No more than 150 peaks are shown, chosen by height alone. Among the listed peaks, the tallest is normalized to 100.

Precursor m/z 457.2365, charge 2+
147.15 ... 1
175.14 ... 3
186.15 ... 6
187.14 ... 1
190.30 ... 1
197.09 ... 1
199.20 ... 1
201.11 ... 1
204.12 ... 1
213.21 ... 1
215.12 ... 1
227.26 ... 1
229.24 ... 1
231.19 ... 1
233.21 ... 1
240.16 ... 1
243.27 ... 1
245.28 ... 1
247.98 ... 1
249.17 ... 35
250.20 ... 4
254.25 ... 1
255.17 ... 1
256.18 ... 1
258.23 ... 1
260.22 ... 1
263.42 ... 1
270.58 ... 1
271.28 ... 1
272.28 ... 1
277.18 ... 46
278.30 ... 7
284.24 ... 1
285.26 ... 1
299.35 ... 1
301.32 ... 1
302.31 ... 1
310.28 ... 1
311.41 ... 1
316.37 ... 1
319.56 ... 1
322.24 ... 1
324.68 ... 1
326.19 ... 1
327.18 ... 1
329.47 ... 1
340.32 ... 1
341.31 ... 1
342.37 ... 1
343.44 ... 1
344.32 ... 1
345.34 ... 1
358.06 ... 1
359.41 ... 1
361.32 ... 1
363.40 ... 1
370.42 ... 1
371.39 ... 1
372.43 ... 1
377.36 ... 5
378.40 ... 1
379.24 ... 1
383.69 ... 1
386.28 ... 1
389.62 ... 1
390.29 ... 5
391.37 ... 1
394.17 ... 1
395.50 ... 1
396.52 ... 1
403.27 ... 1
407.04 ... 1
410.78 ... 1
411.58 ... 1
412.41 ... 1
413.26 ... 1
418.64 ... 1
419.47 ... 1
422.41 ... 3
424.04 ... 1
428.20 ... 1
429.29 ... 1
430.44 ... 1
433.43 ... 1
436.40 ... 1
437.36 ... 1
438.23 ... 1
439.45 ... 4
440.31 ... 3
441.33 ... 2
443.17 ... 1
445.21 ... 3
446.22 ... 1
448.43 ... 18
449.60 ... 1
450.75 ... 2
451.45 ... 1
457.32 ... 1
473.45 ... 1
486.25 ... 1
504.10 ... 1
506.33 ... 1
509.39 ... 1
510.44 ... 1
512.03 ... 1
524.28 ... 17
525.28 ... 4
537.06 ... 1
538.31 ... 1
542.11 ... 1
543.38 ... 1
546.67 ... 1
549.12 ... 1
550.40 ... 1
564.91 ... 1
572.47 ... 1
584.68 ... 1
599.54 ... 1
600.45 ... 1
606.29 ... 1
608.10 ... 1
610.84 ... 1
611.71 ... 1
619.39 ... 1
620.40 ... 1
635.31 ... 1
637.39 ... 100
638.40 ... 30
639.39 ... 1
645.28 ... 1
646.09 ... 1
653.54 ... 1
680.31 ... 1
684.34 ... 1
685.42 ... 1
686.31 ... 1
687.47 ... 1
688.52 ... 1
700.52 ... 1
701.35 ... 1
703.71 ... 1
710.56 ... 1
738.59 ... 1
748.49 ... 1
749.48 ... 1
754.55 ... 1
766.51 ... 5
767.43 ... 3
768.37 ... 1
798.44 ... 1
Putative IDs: {"FELFTEK": 0.99}
Share of listed intensity explained: 74%
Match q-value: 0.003
Observed mass: 912.458 Da
Ions assigned: 377.36 [y3] | 524.28 [y4] | 637.39 [y5] | 766.51 [y6] | 277.18 [b2] | 390.29 [b3] | 638.40 [b5] | 767.43 [b6] | 249.17 [a2] | 448.43 [precursor-H2O^2] | 378.40 [y3+i] | 391.37 [b3+i] | 525.28 [y4+i] | 639.39 [b5+i] | 768.37 [b6+i]

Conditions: The study's record names Bathymodiolus thermophilus and Bathymodiolus azoricus. Recorded for this sample: material: gill tissue. Digestion: trypsin. Expect fragment mass errors of up to 0.5 m/z.